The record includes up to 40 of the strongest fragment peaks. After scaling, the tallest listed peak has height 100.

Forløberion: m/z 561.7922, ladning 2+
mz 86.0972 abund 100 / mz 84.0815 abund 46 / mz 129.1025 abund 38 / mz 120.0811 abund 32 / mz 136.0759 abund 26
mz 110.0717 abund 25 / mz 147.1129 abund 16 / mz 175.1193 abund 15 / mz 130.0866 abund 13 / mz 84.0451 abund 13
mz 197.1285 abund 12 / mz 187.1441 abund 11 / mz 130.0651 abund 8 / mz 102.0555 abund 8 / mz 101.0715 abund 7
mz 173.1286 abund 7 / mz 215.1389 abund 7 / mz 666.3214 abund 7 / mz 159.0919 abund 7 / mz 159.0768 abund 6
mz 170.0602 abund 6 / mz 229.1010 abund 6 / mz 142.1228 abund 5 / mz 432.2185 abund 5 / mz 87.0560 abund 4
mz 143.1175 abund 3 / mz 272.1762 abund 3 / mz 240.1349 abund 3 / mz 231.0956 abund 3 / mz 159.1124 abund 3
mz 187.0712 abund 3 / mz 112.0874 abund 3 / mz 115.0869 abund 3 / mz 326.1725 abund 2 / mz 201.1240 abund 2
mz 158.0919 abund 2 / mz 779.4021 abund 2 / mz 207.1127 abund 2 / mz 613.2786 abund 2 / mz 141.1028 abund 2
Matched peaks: 86.0972 is immonium L/I, 84.0815 is immonium K-NH3, 129.1025 is y1-H2O, 120.0811 is immonium F, 147.1129 is y1, 130.0866 is y1-NH3, 84.0451 is immonium E-H2O, 197.1285 is b2-H2O, 187.1441 is a2, 102.0555 is immonium E, 173.1286 is internal IS-CO, 215.1389 is b2, 666.3214 is y6, 432.2185 is y4, 87.0560 is immonium N, 231.0956 is internal TE, 326.1725 is b3-H2O, 201.1240 is internal IS, 779.4021 is y7
Suggested sequence: ITEISFNGNK [99%]
Formula: C49H79N13O17
Precursor error: -1.6 ppm
Cleavages seen: 5 of 9
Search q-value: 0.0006
Residues whose order the peaks leave open: I1-T2, S5-F6, N7-N9

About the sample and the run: Origin (species): Arabidopsis thaliana. Sample conditions: strain: Col-0; material: roots; treatment: naphthyl acetic acid; dose: 5 µM; time: 3 days after treatment (17 days growth); medium: 0.3x Murashige and Skoog, 1% sucrose, liquid; extract: anti-GFP co-immunoprecipitation of crosslinked microsomes. enzyme=trypsin. The mass spectrometer used for acquisition was Q Exactive.